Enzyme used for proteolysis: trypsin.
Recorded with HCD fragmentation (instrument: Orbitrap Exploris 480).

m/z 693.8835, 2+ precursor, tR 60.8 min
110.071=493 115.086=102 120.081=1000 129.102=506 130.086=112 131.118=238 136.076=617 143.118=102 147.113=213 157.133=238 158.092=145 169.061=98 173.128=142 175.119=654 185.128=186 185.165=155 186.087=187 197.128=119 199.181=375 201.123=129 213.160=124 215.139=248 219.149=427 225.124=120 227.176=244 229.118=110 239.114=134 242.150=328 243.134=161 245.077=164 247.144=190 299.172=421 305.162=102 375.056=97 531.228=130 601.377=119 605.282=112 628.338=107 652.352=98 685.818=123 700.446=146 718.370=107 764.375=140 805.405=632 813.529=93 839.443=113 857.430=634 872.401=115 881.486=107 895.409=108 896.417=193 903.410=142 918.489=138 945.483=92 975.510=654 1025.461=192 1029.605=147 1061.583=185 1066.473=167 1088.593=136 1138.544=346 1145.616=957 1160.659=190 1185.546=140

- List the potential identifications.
  1. IQGLGISLTEAER (99%)

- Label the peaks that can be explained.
  y1 (175.119), y6 (718.370), y7 (805.405), y8 (918.489), y9 (975.510), y10 (1088.593), y11 (1145.616), b2 (242.150), b3 (299.172), y1-NH3 (158.092), y12-H2O++ (628.338), b2-NH3 (225.124)

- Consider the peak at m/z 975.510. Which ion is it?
  m/z 975.510 is labelled y9, which refers to the last 9 residues (GISLTEAER), charge 1+.

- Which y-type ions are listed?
  y1, y6, y7, y8, y9, y10 and y11.

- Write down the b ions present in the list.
  b2 and b3.